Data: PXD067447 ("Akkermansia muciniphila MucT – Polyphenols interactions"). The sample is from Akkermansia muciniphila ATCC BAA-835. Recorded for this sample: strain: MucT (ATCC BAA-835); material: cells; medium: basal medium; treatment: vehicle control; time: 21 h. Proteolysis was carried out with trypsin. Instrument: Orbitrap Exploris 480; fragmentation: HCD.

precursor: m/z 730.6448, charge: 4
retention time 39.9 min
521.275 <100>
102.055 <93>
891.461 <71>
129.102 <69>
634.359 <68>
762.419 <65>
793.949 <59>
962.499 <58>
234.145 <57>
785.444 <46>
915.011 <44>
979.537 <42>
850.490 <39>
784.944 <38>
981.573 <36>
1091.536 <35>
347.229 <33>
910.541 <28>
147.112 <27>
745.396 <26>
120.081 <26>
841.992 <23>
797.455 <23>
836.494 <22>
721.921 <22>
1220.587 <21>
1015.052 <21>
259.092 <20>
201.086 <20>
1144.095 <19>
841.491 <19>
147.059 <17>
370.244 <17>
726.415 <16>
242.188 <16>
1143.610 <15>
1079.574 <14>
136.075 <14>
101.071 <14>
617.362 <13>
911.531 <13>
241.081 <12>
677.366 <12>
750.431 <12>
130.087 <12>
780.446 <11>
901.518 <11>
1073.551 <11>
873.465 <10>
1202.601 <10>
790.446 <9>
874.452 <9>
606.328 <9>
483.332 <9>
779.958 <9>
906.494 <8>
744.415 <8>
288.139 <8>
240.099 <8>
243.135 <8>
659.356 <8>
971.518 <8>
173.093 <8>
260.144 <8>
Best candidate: IKQINEALAKYGIGSIEEAEQLC(pam)LSK
Confidence: highly likely
Mods: propionamide on C23
Intensity explained: 86%
Cleavages seen: 20 of 25
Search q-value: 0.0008
Protein: GGGtGRT protein (Amuc_1903, B2UNK1)
Species: Akkermansia muciniphila
Order not fixed by the main ion series: I1-K2, N5-E6, K10-I13
Assignments: 147.11 y1 | 234.15 y2 | 347.23 y3 | 521.28 y4 | 634.36 y5 | 762.42 y6 | 891.46 y7 | 962.50 y8 | 1091.54 y9 | 1220.59 y10 | 242.19 b2 | 370.24 b3 | 483.33 b4 | 726.42 b6 | 797.46 b7 | 910.54 b8 | 981.57 b9 | 721.92 b13++ | 750.43 b14++ | 793.95 b15++ | 850.49 b16++ | 915.01 b17++ | 979.54 b18++ | 1015.05 b19++ | 1079.57 b20++ | 1143.61 b21++ | 129.10 y1-H2O | 130.09 y1-NH3 | 744.42 y6-H2O | 745.40 y6-NH3 | 784.94 b15-H2O++ | 785.44 b15-NH3++ | 841.49 b16-H2O++ | 906.49 b17-NH3++ | 173.09 int(EA-CO) | 201.09 int(EA) | 241.08 int(EE-H2O) | 243.14 int(IE) | 259.09 int(EE) | 260.14 int(LC(pam)-CO) | 288.14 int(LC(pam)) | 101.07 imm Q | 102.06 imm E | 136.08 imm Y | 841.99 b16-H2O++ isotope